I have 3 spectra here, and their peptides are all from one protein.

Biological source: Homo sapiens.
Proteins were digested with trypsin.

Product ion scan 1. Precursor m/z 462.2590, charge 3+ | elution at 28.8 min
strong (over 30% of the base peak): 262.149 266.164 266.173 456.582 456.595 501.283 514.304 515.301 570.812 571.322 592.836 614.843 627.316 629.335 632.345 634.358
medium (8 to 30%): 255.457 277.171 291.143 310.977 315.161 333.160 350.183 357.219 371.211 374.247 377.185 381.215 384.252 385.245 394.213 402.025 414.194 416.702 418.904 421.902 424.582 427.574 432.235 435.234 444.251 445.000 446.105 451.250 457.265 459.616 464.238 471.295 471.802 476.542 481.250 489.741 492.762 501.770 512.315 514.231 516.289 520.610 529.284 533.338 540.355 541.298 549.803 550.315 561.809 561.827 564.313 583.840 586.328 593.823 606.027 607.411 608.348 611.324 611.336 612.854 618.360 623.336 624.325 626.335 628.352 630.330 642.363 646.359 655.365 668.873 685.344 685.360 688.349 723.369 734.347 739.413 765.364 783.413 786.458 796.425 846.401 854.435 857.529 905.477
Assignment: NLRNQLDRLSR (confidence 90%)
Explained peaks: {"y2": 262.149, "y4 2+": 266.173, "y3-H2O": 357.219, "y7 2+": 444.251, "prec-NH3 3+": 456.582, "b4-NH3": 481.250, "y8-NH3 2+": 492.762, "y8 2+": 501.283, "y4-NH3": 514.304, "y9-NH3 2+": 570.812, "b5": 626.335, "y5-H2O": 628.352, "y5-NH3": 629.335, "y5": 646.359, "b6": 739.413, "b7": 854.435}

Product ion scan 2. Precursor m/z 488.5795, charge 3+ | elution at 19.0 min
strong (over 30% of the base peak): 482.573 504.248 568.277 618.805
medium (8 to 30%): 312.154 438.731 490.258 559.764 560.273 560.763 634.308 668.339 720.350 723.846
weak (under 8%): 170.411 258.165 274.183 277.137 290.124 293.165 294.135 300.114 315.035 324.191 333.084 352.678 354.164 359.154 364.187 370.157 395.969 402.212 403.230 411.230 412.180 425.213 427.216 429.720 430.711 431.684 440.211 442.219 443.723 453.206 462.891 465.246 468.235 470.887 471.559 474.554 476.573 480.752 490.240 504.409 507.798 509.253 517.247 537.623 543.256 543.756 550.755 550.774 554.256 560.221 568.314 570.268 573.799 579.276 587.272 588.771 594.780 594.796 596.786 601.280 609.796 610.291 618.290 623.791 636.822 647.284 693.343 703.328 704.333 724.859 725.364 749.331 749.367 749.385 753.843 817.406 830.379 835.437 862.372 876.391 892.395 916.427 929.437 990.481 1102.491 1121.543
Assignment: QVTQMRTEESVR (confidence 99%)
Explained peaks: {"y2": 274.183, "b3-NH3": 312.154, "b6-NH3 2+": 364.187, "y7-H2O 2+": 429.720, "y7 2+": 438.731, "b4-NH3": 440.211, "prec-H2O 3+": 482.573, "y4": 490.258, "y8 2+": 504.248, "b9-H2O 2+": 543.256, "b9-NH3 2+": 543.756, "y9-NH3 2+": 559.764, "y9 2+": 568.277, "b5-H2O": 570.268, "b10-NH3 2+": 587.272, "y10-H2O 2+": 609.796, "y10-NH3 2+": 610.291, "y10 2+": 618.805, "y11 2+": 668.339, "y6-NH3": 703.328, "y6": 720.350, "y8-NH3": 990.481}

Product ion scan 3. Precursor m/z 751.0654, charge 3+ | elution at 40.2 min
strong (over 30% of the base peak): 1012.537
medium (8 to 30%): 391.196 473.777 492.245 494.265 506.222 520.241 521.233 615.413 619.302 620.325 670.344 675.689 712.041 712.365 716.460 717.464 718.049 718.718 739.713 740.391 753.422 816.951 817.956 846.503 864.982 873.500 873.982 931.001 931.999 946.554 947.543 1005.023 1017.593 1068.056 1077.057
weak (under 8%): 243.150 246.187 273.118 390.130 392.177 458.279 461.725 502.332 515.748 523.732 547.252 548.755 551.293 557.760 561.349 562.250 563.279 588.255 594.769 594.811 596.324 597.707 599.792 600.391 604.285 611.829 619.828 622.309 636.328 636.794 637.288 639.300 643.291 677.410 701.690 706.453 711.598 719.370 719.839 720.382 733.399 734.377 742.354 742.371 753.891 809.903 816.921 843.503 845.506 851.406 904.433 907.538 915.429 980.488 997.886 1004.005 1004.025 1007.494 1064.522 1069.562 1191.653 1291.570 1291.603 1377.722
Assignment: VQYDLQKANSSATETINKLK (confidence 99%)
Explained peaks: {"internal ANS": 273.118, "b3": 391.196, "internal YDL": 392.177, "y8 2+": 473.777, "y4": 502.332, "b4": 506.222, "internal QYDL": 520.241, "y11 2+": 596.324, "y5": 615.413, "b5": 619.302, "y6": 716.460, "b15-H2O 2+": 809.903, "y15 2+": 816.951, "y7": 845.506, "y16-NH3 2+": 864.982, "y16 2+": 873.500, "y17 2+": 931.001, "y8": 946.554, "y18-NH3 2+": 1004.025, "y18 2+": 1012.537, "y9": 1017.593, "y19-NH3 2+": 1068.056, "y11": 1191.653}

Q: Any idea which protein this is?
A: Desmoplakin (DSP, P15924).